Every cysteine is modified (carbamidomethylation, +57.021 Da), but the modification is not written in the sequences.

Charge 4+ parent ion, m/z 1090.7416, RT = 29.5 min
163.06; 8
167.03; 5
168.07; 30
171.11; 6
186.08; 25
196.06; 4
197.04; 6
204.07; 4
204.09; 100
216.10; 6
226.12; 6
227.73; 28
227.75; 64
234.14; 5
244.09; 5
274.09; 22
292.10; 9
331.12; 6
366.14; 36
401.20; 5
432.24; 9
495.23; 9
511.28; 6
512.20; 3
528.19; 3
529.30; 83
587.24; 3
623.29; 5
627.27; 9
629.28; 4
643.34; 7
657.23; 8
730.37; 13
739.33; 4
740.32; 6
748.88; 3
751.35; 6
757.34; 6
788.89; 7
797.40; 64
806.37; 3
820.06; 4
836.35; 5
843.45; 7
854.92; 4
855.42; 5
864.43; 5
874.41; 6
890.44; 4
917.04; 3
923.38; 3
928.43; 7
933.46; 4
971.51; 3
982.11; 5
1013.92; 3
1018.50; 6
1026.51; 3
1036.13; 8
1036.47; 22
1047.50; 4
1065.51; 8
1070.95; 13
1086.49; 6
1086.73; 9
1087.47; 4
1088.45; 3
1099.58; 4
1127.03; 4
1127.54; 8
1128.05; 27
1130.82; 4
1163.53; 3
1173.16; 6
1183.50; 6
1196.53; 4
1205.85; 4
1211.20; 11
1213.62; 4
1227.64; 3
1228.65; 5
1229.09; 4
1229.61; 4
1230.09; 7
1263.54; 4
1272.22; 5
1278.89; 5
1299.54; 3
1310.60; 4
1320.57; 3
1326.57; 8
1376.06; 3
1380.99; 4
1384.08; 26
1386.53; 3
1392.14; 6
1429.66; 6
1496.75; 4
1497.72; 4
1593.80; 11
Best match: GISQDQQPETEAEASHCGTNPQSAQDPPWNQQISNPPTSK
ID confidence: 90%
Elemental formula: C180H275N55O70S; Share of listed intensity explained: 38%; Backbone bonds with an ion: 18 of 39; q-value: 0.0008; Order not fixed by the main ion series: G1-I2, S3-Q6, P8-T19, P21-Q22, S23-Q25, P28-W29, P37-T38, S39-K40
Fragment annotation: y5 at 529.30 | y14²⁺ at 797.40 | b26²⁺ at 1384.08 | y7 at 730.37 | b20²⁺ at 1070.95 | y14 at 1593.80 | parent-NH3⁴⁺ M+1 at 1086.73 | y4 at 432.24 | internal-PQSAQD at 627.27 | internal-PPWN at 495.23 | b25²⁺ at 1326.57 | y6 at 643.34 | y8 at 843.45 | y14-NH3²⁺ at 788.89 | internal-SQD at 331.12 | b7 at 757.34 | b7-NH3 at 740.32 | y26-H2O²⁺ at 1429.66 | b22²⁺ at 1183.50 | y5-H2O at 511.28 | parent-NH3⁴⁺ at 1086.49 | b2 at 171.11 | internal-PPWNQQ at 751.35 | y15²⁺ M+1 at 855.42 | y2 at 234.14 | internal-PPWNQ at 623.29 | y11 at 1213.62 | y15²⁺ at 854.92 | y13 at 1496.75 | b7-H2O at 739.33 | b6 at 629.28 | y10 at 1099.58 | y13²⁺ at 748.88 | b19²⁺ at 1013.92 | y9 at 971.51

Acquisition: Protease used: trypsin. Which fragmentation method? HCD.